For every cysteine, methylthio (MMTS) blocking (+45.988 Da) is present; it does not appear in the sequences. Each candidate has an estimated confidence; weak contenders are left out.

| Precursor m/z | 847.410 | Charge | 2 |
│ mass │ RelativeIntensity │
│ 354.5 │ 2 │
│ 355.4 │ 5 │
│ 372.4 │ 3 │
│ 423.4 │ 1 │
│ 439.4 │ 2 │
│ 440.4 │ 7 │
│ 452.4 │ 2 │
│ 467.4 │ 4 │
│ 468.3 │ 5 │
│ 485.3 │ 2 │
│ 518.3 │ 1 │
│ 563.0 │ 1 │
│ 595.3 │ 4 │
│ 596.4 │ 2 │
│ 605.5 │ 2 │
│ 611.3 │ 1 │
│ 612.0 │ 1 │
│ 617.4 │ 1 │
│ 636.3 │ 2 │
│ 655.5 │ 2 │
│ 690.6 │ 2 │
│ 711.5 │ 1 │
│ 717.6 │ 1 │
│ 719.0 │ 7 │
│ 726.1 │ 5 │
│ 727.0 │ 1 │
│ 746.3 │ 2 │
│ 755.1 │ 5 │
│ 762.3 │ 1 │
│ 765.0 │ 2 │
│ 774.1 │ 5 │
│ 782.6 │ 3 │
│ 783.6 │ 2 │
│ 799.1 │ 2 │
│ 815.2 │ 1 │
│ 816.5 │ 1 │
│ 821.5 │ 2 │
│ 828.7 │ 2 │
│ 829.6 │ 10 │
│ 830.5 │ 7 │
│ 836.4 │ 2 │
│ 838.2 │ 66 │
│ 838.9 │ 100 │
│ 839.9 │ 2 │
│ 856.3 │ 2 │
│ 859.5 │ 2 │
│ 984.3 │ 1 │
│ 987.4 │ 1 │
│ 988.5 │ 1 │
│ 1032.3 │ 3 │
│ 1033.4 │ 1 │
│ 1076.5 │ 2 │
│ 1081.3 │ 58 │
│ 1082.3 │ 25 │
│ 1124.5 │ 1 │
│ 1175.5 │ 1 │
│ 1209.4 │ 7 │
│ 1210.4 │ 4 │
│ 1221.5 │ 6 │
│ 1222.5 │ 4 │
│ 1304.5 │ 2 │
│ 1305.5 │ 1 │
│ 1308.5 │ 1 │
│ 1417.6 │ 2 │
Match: QENIKPQGYAIQCR
ID confidence: 99%
Theoretical neutral mass: 1692.8076 Da; Bond coverage: 4 of 13; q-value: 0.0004; Protein match: Pyruvate carboxylase (BEMITA_LOCUS11534, A0A7S5HG27); Residues: 364-377; Measured neutral mass: 1692.805 Da
Marked peaks: 467.4: b4-H2O, 468.3: b4-NH3, 485.3: b4, 595.3: b5-H2O, 605.5: y10++, 719.0: y12++, 838.2: precursor-H2O++, 856.3: y7, 1081.3: y9, 1082.3: y9 M+1, 1209.4: y10, 1210.4: y10 M+1

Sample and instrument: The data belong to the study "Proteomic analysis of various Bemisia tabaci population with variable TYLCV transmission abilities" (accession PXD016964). This one is from Bemisia tabaci. The sample: material: whole adult insects; medium: cotton seedlings. Proteolysis was carried out with trypsin. Which instrument? LTQ Orbitrap Velos. Low-resolution MS/MS; allow 0.5 m/z on fragment masses.